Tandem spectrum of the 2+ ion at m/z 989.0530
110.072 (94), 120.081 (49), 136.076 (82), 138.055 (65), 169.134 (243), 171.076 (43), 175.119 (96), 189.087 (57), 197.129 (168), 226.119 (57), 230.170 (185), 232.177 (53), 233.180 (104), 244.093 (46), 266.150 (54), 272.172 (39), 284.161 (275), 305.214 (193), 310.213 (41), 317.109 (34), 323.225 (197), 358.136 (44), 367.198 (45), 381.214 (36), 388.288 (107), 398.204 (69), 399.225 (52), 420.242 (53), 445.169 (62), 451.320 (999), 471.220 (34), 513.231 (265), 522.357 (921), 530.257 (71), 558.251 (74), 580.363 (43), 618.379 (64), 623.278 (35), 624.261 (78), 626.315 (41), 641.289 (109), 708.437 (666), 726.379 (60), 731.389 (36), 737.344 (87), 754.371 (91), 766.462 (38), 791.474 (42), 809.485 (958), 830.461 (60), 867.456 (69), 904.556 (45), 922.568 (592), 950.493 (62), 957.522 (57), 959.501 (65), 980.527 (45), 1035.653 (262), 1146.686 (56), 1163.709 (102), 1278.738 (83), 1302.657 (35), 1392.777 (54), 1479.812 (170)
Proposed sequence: TSLPVSNDQLLTWAK[TMTpro], secure, 99%
Chemical formula: C83[13C]7H146N20[15N]2O27
Precursor mass error: +0.6 ppm
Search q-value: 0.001
Measured neutral mass: 1976.091 Da
Assigned peaks: 451.320 -> y1+; 522.357 -> y2+; 708.437 -> y3+; 809.485 -> y4+; 922.568 -> y5+; 1035.653 -> y6+; 1163.709 -> y7+; 1278.738 -> y8+; 1392.777 -> y9+; 1479.812 -> y10+; 189.087 -> b2+; 399.225 -> b4+; 791.474 -> y4-H2O+; 904.556 -> y5-H2O+; 1146.686 -> y7-NH3+; 171.076 -> b2-H2O+; 284.161 -> b3-H2O+; 381.214 -> b4-H2O+; 169.134 -> internal-PV-CO; 197.129 -> internal-PV; 244.093 -> internal-DQ; 310.213 -> internal-LPV; 317.109 -> internal-SND; 358.136 -> internal-NDQ; 398.204 -> internal-PVSN; 445.169 -> internal-SNDQ; 471.220 -> internal-NDQL; 513.231 -> internal-PVSND; 641.289 -> internal-PVSNDQ; 305.214 -> intact tag

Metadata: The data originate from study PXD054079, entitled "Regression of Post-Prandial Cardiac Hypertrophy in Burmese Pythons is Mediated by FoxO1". The sample analysed here came from Python bivittatus. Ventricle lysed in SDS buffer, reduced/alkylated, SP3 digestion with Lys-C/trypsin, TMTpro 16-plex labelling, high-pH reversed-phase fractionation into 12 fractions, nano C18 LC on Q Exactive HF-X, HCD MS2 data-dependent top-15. Recorded for this sample: material: heart ventricle tissue; mixed: pooled feeding timepoints (TMT multiplex). Digestion protease: trypsin. Acquired on Q Exactive HF-X. Where isotope peaks gave a fragment's charge, it was converted to its singly charged m/z.